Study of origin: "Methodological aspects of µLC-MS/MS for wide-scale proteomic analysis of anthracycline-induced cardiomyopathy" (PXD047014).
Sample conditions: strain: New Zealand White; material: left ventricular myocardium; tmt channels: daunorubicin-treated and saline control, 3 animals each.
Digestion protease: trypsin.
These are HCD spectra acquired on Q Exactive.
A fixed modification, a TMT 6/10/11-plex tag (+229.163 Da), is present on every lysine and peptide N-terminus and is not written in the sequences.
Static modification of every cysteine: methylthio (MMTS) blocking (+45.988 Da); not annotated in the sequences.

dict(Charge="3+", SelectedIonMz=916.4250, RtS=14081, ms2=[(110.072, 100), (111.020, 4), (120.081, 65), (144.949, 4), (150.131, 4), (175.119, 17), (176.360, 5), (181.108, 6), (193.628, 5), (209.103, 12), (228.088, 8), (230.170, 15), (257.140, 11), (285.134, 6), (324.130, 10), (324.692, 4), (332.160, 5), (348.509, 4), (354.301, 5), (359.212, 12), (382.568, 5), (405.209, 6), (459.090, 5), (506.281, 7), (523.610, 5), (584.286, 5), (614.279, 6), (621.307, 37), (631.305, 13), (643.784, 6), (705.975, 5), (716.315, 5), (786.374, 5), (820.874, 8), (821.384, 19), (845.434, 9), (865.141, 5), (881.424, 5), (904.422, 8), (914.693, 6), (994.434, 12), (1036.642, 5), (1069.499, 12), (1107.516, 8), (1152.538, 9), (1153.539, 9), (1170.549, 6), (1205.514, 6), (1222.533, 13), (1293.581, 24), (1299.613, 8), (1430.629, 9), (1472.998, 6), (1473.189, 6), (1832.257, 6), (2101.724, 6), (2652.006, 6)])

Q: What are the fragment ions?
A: 175.119 y(1) +R; 405.209 y(3) +TE; 631.305 y(5) +PE; 845.434 y(7) +TL; 994.434 y(8) +C; 1107.516 y(9) +I; 1222.533 y(10) +D; 1293.581 y(11) +A; 1430.629 y(12) +H; 359.212 b(1) +E; 506.281 b(2) +F; 621.307 b(3) +N[Deamidated]; 821.384 b(5) +AE; 1069.499 b(7) +TF; 1170.549 b(8) +T; 820.874 b(12)²⁺; 614.279 y(5)-NH3; 1205.514 y(10)-NH3; 904.422 b(6)-H2O; 1152.538 b(8)-H2O; 1299.613 b(9)-H2O; 181.108 internal-HA-CO; 209.103 internal-HA; 257.140 internal-FH-CO; 285.134 internal-FH; 324.130 internal-HAD; 110.072 immonium H; 120.081 immonium F; 230.170 intact tag; 1153.539 b(8)-H2O 13C

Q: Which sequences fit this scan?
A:
1) EFN[Deamidated]AETFTFHADICTLPETER, high, 99%